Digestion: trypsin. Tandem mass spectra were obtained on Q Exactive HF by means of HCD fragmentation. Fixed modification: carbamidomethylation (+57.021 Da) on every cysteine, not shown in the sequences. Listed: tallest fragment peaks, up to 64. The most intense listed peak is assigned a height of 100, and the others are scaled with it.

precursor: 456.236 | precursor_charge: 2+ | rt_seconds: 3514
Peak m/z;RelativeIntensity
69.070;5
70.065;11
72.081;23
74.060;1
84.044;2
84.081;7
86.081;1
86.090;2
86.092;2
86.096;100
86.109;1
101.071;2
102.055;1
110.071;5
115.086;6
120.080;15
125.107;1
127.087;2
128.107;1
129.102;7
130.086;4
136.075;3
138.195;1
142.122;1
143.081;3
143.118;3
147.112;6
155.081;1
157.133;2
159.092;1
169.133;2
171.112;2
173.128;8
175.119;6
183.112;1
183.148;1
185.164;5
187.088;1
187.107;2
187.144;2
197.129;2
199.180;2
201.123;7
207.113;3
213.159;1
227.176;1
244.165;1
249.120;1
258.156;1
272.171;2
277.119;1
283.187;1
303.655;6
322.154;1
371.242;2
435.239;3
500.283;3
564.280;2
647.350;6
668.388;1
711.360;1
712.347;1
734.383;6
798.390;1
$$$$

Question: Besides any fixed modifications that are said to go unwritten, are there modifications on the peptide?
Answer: Modified: yes (oxidation on M6).

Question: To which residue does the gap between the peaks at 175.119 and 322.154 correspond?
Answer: Gap: 147.035 | Match: methionine (M) with oxidation | Residue mass: 147.035

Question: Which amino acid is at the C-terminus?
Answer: R, arginine.

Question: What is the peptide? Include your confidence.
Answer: ISFELM[+15.9949]R, 0.99

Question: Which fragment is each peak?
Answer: y1 = 175.119, y2 = 322.154, y3 = 435.239, y4 = 564.280, y6 = 798.390, b2 = 201.123, y2-CH4SO = 258.156, y3-CH4SO = 371.242, y4-CH4SO = 500.283, y5-CH4SO = 647.350, y6-CH4SO = 734.383, b2-H2O = 183.112, a2 = 173.128, int. FE = 277.119, Imm-E-H2O = 84.044, Imm-L/I = 86.096, Imm-E = 102.055, Imm-F = 120.080

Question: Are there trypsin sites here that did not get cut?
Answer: None.

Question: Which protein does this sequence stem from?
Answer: E3 ubiquitin-protein ligase CHIP (STUB1, Q9UNE7, Homo sapiens), residues 235 to 241.

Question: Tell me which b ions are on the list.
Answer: b2.

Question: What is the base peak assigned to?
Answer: Assignment for m/z 86.096: Imm-L/I, i.e. the immonium ion of leucine or isoleucine.